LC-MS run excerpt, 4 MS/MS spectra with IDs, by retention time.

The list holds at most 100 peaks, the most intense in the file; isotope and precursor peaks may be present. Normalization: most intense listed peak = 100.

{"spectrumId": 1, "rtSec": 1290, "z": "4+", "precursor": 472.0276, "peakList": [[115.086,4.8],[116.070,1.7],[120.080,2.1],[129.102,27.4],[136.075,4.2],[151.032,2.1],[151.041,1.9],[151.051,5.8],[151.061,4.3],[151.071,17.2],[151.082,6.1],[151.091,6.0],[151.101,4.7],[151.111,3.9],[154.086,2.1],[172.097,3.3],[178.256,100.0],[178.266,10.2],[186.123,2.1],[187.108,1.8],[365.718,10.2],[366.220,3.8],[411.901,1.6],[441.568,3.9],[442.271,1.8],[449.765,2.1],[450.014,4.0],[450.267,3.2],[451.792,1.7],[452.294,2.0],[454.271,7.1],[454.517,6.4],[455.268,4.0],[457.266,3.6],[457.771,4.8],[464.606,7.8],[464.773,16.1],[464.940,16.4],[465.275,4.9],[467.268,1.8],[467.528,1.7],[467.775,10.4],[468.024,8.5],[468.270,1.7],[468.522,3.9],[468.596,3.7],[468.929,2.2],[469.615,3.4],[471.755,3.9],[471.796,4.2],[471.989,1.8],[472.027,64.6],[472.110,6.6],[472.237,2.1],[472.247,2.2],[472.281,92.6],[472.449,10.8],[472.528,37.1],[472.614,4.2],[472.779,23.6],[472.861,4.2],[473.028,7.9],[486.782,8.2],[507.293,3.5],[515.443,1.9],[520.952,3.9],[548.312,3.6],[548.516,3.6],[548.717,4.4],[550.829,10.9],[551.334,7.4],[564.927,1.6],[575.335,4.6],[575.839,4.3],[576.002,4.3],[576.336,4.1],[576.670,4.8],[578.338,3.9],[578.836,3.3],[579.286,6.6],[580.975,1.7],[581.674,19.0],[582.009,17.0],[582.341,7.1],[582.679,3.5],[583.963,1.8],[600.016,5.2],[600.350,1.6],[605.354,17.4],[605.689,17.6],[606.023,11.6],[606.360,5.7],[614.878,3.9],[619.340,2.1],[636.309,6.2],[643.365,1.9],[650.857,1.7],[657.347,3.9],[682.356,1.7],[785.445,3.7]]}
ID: AATRWAKKIEARERKA (fairly high)
Mass error: +0.4 ppm | Intensity explained: 31% | Protein's organism: Homo sapiens | Observed mass: 1884.081 Da
What each peak is:
| m/z | ion |
|---|---|
| 365.718 | y6 2+ |
| 486.782 | y8 2+ |
| 550.829 | y9 2+ |
| 614.878 | y10 2+ |
| 581.674 | y14 3+ |
| 605.354 | y15 3+ |
| 454.271 | y15 4+ |
| 657.347 | b6 |
| 785.445 | b7 |
| 578.338 | b10 2+ |
| 115.086 | a2 |
| 467.528 | precursor-H2O 4+ |
| 467.775 | precursor-NH3 4+ |
| 472.027 | precursor 4+ |
| 366.220 | y6 2+ iso1 |
| 454.517 | y15 4+ iso1 |
| 468.024 | precursor-NH3 4+ iso1 |
| 551.334 | y9 2+ iso1 |
| 578.836 | b10 2+ iso1 |
| 582.009 | y14 3+ iso1 |
| 582.341 | y14 3+ iso2 |
| 582.679 | y14 3+ iso3 |
| 605.689 | y15 3+ iso1 |
| 606.023 | y15 3+ iso2 |
| 606.360 | y15 3+ iso3 |

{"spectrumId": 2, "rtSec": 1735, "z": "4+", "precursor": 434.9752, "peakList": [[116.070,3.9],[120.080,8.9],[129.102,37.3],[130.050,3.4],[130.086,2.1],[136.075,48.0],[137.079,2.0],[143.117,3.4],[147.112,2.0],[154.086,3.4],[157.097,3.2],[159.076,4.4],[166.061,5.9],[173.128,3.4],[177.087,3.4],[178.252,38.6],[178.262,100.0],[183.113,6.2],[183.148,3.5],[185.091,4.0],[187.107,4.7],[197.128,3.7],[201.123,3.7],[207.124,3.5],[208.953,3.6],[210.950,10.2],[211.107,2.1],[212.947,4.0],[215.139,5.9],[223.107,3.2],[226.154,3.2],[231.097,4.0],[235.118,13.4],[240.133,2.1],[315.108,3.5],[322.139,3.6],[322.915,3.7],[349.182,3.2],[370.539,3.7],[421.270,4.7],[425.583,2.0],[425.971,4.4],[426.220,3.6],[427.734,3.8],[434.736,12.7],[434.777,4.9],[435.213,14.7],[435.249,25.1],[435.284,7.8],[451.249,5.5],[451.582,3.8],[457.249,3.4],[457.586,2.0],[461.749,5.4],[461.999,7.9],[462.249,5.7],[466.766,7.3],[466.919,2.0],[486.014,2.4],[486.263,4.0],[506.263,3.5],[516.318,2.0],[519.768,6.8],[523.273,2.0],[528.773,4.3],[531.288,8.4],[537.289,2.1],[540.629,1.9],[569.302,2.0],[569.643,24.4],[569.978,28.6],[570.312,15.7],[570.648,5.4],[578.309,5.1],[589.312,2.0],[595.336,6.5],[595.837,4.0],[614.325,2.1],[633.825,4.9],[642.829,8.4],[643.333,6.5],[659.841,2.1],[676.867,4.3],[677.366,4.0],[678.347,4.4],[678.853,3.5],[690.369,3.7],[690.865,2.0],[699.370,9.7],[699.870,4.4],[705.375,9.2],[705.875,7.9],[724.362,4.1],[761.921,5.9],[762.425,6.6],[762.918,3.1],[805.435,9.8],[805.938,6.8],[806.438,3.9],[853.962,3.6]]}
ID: EEAKRAGDKAVEIYAS (high)
Mass error: -1.4 ppm | Intensity explained: 17% | Protein's organism: Homo sapiens | Observed mass: 1735.872 Da
What each peak is:
| m/z | ion |
|---|---|
| 177.087 | y2 |
| 614.325 | b5 |
| 528.773 | b10 2+ |
| 578.309 | b11 2+ |
| 642.829 | b12 2+ |
| 699.370 | b13 2+ |
| 159.076 | y2-H2O |
| 322.139 | y3-H2O |
| 519.768 | b10-H2O 2+ |
| 569.302 | b11-H2O 2+ |
| 633.825 | b12-H2O 2+ |
| 690.369 | b13-H2O 2+ |
| 231.097 | a2 |
| 136.075 | Y immonium |
| 137.079 | Y immonium iso1 |
| 643.333 | b12 2+ iso1 |
| 690.865 | b13-H2O 2+ iso1 |
| 699.870 | b13 2+ iso1 |

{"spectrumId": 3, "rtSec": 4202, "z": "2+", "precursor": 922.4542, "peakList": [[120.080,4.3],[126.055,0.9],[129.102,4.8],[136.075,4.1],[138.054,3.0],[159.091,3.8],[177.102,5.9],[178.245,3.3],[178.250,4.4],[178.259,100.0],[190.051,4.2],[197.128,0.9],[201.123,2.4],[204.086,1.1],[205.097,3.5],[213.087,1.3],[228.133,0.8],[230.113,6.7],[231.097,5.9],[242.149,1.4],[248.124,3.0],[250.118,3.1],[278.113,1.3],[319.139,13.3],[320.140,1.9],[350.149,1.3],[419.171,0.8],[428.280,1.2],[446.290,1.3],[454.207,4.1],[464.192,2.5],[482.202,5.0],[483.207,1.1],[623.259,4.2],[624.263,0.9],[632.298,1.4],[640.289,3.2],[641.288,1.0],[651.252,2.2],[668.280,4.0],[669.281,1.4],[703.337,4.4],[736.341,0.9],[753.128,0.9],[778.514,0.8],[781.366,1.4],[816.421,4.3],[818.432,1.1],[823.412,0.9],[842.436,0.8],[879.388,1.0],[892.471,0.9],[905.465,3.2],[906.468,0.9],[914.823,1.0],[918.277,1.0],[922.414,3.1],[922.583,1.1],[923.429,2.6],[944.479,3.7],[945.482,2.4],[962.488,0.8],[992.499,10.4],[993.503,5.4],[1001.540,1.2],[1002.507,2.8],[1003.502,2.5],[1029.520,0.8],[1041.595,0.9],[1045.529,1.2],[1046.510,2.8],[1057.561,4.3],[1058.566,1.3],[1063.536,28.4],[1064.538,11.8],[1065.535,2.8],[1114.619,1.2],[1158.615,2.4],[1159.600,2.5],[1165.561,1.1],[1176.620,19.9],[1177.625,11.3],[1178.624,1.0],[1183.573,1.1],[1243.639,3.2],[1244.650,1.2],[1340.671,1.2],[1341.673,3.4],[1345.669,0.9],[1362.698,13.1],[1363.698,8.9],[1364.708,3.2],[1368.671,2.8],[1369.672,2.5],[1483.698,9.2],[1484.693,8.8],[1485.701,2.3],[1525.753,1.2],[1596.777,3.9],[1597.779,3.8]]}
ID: GFNYWIASSRSVDLQT (high)
Mass error: +2.1 ppm | Intensity explained: 57% | Protein's organism: Homo sapiens | Observed mass: 1842.894 Da
What each peak is:
| m/z | ion |
|---|---|
| 248.124 | y2 |
| 818.432 | y7 |
| 905.465 | y8 |
| 992.499 | y9 |
| 1063.536 | y10 |
| 1176.620 | y11 |
| 1362.698 | y12 |
| 1525.753 | y13 |
| 205.097 | b2 |
| 319.139 | b3 |
| 482.202 | b4 |
| 668.280 | b5 |
| 781.366 | b6 |
| 1368.671 | b12 |
| 1483.698 | b13 |
| 1596.777 | b14 |
| 230.113 | y2-H2O |
| 231.097 | y2-NH3 |
| 1045.529 | y10-H2O |
| 1046.510 | y10-NH3 |
| 1158.615 | y11-H2O |
| 1159.600 | y11-NH3 |
| 1345.669 | y12-NH3 |
| 464.192 | b4-H2O |
| 651.252 | b5-NH3 |
| 177.102 | a2 |
| 454.207 | a4 |
| 640.289 | a5 |
| 1340.671 | a12 |
| 242.149 | internal-LQ |
| 250.118 | internal-NY-CO |
| 278.113 | internal-NY |
| 350.149 | internal-YW |
| 120.080 | F immonium |
| 136.075 | Y immonium |
| 159.091 | W immonium |
| 320.140 | b3 iso1 |
| 483.207 | b4 iso1 |
| 641.288 | a5 iso1 |
| 669.281 | b5 iso1 |
| 906.468 | y8 iso1 |
| 993.503 | y9 iso1 |
| 1064.538 | y10 iso1 |
| 1065.535 | y10 iso2 |
| 1177.625 | y11 iso1 |
| 1178.624 | y11 iso2 |
| 1363.698 | y12 iso1 |
| 1364.708 | y12 iso2 |
| 1369.672 | b12 iso1 |
| 1484.693 | b13 iso1 |
| 1485.701 | b13 iso2 |
| 1597.779 | b14 iso1 |

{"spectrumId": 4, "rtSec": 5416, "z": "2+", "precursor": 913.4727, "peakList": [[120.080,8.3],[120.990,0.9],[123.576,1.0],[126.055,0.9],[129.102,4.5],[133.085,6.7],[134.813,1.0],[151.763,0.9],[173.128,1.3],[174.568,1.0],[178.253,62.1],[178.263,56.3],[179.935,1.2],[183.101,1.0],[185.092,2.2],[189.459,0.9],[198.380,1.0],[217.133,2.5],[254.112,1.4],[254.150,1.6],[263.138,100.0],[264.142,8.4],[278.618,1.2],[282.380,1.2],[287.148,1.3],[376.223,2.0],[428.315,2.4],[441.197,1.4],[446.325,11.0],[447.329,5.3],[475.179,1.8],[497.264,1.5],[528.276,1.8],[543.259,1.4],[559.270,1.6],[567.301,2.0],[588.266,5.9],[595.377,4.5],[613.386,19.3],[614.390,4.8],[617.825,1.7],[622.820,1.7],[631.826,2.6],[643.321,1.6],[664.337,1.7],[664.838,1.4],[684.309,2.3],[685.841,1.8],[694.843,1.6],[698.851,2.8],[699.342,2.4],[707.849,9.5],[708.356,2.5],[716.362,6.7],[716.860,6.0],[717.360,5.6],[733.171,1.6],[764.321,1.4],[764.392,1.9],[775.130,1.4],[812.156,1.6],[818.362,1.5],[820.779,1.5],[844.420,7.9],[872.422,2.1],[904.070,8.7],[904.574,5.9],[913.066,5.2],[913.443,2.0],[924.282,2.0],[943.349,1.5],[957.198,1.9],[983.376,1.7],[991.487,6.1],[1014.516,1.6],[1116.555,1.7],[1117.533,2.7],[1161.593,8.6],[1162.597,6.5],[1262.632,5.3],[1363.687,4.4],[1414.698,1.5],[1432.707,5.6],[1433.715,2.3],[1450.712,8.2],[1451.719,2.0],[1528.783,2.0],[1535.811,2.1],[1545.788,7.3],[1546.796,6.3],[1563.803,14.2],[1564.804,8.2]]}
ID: FPDDLKQFGLTTSIPF (high)
Mass error: +0.6 ppm | Intensity explained: 46% | Protein's organism: Homo sapiens | Observed mass: 1824.931 Da
What each peak is:
| m/z | ion |
|---|---|
| 263.138 | y2 |
| 376.223 | y3 |
| 475.179 | b4 |
| 588.266 | b5 |
| 716.362 | b6 |
| 844.420 | b7 |
| 991.487 | b8 |
| 1161.593 | b10 |
| 1262.632 | b11 |
| 631.826 | b11 2+ |
| 1363.687 | b12 |
| 1450.712 | b13 |
| 1563.803 | b14 |
| 699.342 | b6-NH3 |
| 622.820 | b11-H2O 2+ |
| 1432.707 | b13-H2O |
| 1545.788 | b14-H2O |
| 217.133 | a2 |
| 1535.811 | a14 |
| 441.197 | internal-PDDL |
| 120.080 | F immonium |
| 264.142 | y2 iso1 |
| 717.360 | b6 iso1 |
| 1162.597 | b10 iso1 |
| 1433.715 | b13-H2O iso1 |
| 1451.719 | b13 iso1 |
| 1546.796 | b14-H2O iso1 |
| 1564.804 | b14 iso1 |

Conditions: Organism(s): Homo sapiens. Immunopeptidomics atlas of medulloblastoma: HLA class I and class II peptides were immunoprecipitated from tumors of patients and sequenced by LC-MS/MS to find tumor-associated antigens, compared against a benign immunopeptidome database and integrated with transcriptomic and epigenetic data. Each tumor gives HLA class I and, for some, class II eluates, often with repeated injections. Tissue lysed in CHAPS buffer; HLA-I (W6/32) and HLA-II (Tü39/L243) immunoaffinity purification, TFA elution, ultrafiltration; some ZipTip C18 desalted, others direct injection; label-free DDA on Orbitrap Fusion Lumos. Data were acquired on peptides that had not been treated with a protease. Spectra were recorded on Orbitrap Fusion Lumos using HCD fragmentation.